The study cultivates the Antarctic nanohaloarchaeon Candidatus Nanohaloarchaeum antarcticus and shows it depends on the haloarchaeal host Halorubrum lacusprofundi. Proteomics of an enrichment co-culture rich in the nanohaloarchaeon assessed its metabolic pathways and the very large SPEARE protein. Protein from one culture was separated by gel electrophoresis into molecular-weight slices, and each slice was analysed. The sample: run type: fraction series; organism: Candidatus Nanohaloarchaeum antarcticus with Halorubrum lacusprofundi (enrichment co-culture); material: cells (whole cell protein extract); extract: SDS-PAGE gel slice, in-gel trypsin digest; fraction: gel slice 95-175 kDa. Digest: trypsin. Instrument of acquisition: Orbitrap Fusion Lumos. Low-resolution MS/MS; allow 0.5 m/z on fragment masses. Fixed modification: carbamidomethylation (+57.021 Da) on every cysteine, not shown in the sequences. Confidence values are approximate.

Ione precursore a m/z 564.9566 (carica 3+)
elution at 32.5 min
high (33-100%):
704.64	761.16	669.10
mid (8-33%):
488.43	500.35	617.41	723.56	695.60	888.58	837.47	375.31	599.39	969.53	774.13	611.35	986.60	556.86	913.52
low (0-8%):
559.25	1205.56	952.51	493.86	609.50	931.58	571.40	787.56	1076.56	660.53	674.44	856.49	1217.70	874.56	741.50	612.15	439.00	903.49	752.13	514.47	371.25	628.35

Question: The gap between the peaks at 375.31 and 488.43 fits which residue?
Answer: They sit 113.12 apart, and that matches leucine or isoleucine (L/I) (residue mass 113.08).

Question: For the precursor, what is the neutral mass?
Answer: Mass (neutral) 1691.848 Da, computed as (m/z − 1.00728) × 3.

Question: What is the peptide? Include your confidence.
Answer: GDLADRIDGYELTVR, very strong

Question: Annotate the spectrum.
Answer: {"y3 +TVR": 375.31, "y4 +L": 488.43, "y5 +E": 617.41, "y7 +GY": 837.47, "y8 +D": 952.51, "y11^2+ +DRI": 669.10, "y12^2+ +A": 704.64, "y13^2+ +L": 761.16, "b6": 628.35, "b7 +I": 741.50, "b7^2+": 371.25, "b8 +D": 856.49, "b9 +G": 913.52, "b10 +Y": 1076.56, "b11 +E": 1205.56, "y5-H2O": 599.39, "y12-H2O^2+": 695.60, "y13-H2O^2+": 752.13, "y10^2+ or b6-NH3": 611.35}

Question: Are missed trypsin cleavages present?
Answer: The count is 1, after R6.